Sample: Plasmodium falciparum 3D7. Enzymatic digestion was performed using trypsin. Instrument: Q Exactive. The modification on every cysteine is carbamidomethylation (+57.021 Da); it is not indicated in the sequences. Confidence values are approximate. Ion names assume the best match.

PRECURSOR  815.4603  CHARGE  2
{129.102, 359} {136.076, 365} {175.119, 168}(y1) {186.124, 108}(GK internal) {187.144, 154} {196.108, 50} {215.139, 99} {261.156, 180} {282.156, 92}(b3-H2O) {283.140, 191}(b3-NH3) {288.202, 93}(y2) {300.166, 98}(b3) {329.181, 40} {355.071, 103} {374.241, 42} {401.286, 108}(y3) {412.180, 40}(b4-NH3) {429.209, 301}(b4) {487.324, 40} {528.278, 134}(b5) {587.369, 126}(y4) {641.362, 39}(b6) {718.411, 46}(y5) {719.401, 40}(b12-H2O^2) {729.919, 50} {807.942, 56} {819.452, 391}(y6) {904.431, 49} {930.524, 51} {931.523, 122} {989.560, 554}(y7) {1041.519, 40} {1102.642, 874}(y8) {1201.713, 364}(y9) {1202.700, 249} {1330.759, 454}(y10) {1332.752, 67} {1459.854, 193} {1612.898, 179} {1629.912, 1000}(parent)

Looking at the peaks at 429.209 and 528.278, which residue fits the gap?
gap=99.069; residue=valine (V); residue mass=99.068

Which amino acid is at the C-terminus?
It is arginine (R).

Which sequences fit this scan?
NGKEVLK(+42.01)TMWLLR
Posterior probability: 90%
Lower-ranked matches: -

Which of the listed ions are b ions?
b3, b4, b5 and b6.

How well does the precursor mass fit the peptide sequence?
theoretical_mz=815.4609; error=-0.7 ppm.